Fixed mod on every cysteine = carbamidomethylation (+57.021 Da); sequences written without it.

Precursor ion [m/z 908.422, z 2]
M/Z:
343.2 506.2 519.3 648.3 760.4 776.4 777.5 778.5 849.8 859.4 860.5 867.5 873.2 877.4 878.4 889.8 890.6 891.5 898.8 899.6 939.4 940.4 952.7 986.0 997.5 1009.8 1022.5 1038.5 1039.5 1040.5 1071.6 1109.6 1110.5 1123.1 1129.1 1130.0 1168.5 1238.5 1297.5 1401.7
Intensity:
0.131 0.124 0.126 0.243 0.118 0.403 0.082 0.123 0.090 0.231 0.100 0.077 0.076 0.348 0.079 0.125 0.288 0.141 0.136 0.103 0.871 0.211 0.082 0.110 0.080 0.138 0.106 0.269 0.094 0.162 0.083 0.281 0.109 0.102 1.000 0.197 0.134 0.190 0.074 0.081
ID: ELTAYEAVYQEDQTR 0.99
PTMs: none
Elemental formula: C78H118N20O30
Calculated mass: 1814.8323 Da
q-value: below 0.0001
Source protein: ATP synthase F(0) complex subunit e, mitochondrial (CGI_10028023, K1REP0)
Protein positions: 37-51
Organism: Magallana gigas
Annotation: 519.3 -> y4; 648.3 -> y5; 760.4 -> b7-18; 776.4 -> y6; 777.5 -> y6+i; 778.5 -> b7; 859.4 -> b8-18; 860.5 -> b8-18+i; 877.4 -> b8; 878.4 -> b8+i; 939.4 -> y7; 940.4 -> y7+i; 1022.5 -> b9-18; 1038.5 -> y8; 1039.5 -> y8+i; 1040.5 -> b9; 1109.6 -> y9; 1110.5 -> y9+i; 1168.5 -> b10; 1238.5 -> y10; 1297.5 -> b11; 1401.7 -> y11

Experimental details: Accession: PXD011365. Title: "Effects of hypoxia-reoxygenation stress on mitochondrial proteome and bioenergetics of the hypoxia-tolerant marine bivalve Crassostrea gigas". Sample source (organism): Magallana gigas. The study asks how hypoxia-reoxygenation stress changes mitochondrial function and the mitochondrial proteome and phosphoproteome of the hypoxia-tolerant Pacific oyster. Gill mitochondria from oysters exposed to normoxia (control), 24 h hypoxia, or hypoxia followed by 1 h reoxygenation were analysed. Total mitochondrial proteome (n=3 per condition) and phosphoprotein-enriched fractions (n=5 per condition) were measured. Experimental condition: material: gill mitochondria; extract: phosphoprotein-enriched mitochondrial proteins. Proteins were cut into peptides with trypsin. Fragments were measured at unit resolution, so match them within 0.5 m/z.